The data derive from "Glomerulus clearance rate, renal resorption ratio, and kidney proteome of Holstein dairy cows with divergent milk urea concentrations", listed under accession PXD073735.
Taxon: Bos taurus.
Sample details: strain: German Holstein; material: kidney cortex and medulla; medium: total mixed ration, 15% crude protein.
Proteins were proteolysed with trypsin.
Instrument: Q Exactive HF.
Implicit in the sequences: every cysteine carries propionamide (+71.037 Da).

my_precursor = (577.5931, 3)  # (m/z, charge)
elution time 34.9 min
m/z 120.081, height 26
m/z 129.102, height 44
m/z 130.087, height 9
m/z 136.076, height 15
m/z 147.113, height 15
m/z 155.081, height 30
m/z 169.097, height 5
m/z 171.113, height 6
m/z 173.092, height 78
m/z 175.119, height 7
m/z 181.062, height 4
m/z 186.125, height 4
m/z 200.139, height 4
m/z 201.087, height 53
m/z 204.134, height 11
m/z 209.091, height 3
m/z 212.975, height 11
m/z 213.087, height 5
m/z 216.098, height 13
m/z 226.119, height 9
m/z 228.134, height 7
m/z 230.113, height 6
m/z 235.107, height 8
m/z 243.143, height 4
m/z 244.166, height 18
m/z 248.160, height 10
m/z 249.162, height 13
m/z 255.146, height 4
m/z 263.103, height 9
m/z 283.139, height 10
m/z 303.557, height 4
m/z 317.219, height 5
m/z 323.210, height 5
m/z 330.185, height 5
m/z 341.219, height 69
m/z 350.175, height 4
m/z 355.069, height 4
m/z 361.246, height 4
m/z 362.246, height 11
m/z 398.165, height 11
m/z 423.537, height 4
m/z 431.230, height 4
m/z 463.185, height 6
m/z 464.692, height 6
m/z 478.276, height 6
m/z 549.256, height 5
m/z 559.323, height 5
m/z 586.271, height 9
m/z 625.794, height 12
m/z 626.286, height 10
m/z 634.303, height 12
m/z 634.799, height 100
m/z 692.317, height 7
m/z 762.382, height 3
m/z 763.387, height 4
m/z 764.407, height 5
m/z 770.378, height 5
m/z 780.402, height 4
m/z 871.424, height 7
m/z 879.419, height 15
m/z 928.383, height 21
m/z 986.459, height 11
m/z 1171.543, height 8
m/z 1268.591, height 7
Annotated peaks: 120.081 -> imm. F; 129.102 -> y1-18; 130.087 -> y1-17; 136.076 -> imm. Y; 147.113 -> y1; 155.081 -> PG internal; 171.113 -> y3(2+); 173.092 -> a2; 201.087 -> b2; 213.087 -> DP internal; 235.107 -> FD-28 internal; 244.166 -> y2; 263.103 -> FD internal; 283.139 -> PGQ internal; 323.210 -> y3-18; 341.219 -> y3; 398.165 -> DPGQ internal; 463.185 -> b4; 478.276 -> y4; 549.256 -> y9-17(2+); 586.271 -> y10(2+); 625.794 -> y11-18(2+); 626.286 -> y11-17(2+); 634.799 -> y11(2+); 692.317 -> y12(2+); 770.378 -> y6; 871.424 -> y7; 986.459 -> y8; 1171.543 -> y10; 1268.591 -> y11
Call: AEFDPGQDTYQ[+0.9840]HPPK (0.98)
Modifications: deamidation on Q11; Formula: C77H107N19O27; Calculated mass: 1729.7584 Da; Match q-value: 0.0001; From protein: Aconitate hydratase, mitochondrial (ACO2, P20004); Location: 535-549; Organism: Bos taurus; Observed mass: 1729.757 Da